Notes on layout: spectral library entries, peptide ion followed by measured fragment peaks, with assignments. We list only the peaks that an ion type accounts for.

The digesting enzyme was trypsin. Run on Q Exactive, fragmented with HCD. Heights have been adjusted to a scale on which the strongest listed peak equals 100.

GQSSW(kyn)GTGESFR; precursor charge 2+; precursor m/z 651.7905
186.09=64[b2] 255.11=17[b3-18] 256.09=18[b3-17] 273.12=17[b3] 305.16=9[y2-17]
322.19=9[y2] 342.14=7[b4-18] 392.19=13[y3-17] 409.22=48[y3] 538.27=12[y4]
595.28=36[y5] 696.33=37[y6] 736.33=16[y7-17] 753.35=100[y7] 925.42=15[y8-18]
926.40=36[y8-17] 943.42=32[y8] 1030.46=38[y9] 1099.48=21[y10-18] 1117.49=71[y10]
Conf.: 90%

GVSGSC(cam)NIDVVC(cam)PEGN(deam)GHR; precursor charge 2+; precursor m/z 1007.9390
244.13=5[b3] 248.07=8[internal SC(cam)] 275.08=18[internal C(cam)N] 312.18=7[y2] 369.20=92[y3]
388.17=8[internal C(cam)NI] 419.14=6[internal GSC(cam)N] 503.19=6[internal C(cam)NID] 541.25=43[y5] 749.34=8[y7-18]
750.32=9[y7-17] 767.34=74[y7] 873.34=7[b9-17] 927.37=79[y8] 1026.44=62[y9]
1125.51=53[y10] 1223.51=8[y11-17] 1240.54=100[y11] 1353.61=19[y12] 1467.68=18[y13]
Conf.: 98%